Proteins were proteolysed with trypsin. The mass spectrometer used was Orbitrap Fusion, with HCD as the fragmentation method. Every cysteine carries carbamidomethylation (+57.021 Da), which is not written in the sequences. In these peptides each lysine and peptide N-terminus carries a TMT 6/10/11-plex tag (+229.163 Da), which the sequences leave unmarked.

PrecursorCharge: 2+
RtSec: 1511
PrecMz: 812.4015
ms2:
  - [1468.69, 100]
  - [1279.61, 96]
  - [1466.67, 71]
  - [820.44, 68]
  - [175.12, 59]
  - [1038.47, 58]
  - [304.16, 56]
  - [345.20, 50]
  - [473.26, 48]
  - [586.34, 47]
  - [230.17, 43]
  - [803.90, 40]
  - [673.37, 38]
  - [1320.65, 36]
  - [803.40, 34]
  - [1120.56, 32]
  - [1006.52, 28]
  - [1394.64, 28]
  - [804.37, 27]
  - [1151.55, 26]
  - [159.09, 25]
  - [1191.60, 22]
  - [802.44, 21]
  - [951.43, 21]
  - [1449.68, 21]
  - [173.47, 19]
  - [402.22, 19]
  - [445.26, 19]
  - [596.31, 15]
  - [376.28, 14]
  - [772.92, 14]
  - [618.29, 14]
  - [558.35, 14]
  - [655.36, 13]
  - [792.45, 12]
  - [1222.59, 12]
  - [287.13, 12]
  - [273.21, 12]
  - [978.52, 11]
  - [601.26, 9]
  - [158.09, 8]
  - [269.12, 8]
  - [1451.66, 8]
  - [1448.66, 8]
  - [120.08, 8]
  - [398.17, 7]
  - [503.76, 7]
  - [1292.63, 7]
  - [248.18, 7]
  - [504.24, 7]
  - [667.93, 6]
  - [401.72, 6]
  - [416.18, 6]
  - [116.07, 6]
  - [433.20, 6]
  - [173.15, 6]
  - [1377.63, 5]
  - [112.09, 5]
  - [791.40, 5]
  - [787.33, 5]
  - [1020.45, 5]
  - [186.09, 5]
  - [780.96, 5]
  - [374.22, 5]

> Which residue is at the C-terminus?
R, arginine.

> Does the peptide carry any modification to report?
Modifications to report: none.

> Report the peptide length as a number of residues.
Its length is 12 residues.

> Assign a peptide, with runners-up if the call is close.
DGAISFWNAEER
Assignment confidence: 99%

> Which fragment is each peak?
175.12 = y1+ +R; 304.16 = y2+ +E; 433.20 = y3+ +E; 504.24 = y4+ +A; 618.29 = y5+ +N; 951.43 = y7+ +FW; 1038.47 = y8+ +S; 1151.55 = y9+ +I; 1222.59 = y10+ +A; 1279.61 = y11+ +G; 345.20 = b1+ +D; 402.22 = b2+ +G; 473.26 = b3+ +A; 586.34 = b4+ +I; 673.37 = b5+ +S; 820.44 = b6+ +F; 1006.52 = b7+ +W; 1120.56 = b8+ +N; 1191.60 = b9+ +A; 1320.65 = b10+ +E; 1449.68 = b11+ +E; 158.09 = y1-NH3+; 287.13 = y2-NH3+; 416.18 = y3-NH3+; 601.26 = y5-NH3+; 787.33 = y6-NH3+; 1020.45 = y8-H2O+; 655.36 = b5-H2O+; 374.22 = a2+; 445.26 = a3+; 558.35 = a4+; 978.52 = a7+; 803.40 = parent-H2O++; 803.90 = parent-NH3++; 186.09 = int. NA; 112.09 = R-NH3 immonium; 120.08 = F immonium; 159.09 = W immonium; 230.17 = cleaved tag

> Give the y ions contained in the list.
y1, y2, y3, y4, y5, y7, y8, y9, y10 and y11.

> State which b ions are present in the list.
b1, b2, b3, b4, b5, b6, b7, b8, b9, b10 and b11.